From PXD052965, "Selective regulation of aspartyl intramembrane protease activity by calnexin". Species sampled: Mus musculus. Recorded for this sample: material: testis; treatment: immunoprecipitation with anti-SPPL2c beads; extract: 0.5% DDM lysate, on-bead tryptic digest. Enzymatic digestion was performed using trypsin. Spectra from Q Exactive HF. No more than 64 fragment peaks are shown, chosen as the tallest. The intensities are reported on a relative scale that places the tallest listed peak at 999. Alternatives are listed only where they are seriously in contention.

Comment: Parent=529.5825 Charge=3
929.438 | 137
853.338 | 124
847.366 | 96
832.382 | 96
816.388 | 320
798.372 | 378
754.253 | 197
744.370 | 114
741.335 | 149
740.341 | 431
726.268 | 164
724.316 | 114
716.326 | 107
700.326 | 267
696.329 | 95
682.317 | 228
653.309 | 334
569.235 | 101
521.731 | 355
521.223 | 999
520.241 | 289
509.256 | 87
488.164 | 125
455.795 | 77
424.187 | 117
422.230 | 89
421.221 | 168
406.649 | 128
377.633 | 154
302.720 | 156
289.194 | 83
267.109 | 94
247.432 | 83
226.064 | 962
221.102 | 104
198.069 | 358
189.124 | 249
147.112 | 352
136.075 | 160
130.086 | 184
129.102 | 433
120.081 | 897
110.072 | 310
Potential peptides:
  SSSHTSLFSGSSSSTK	90%
PTMs: none; Formula: C64H103N19O28; Mass error: +2.3 ppm; Share of listed intensity explained: 37%; Bond coverage: 6 of 15; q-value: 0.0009; Organism: Mus musculus; Measured neutral mass: 1585.726 Da; Order not shown by the fragments: S1-L7, G10-S11, S13-T15
Fragment ions: 120.081 imm F; 129.102 y1-H2O; 740.341 y8; 147.112 y1; 653.309 y7; 110.072 imm H; 700.326 b7; 682.317 b7-H2O; 130.086 y1-NH3; 741.335 y15-H2O(2+); 569.235 b6-H2O; 422.230 y4; 509.256 y5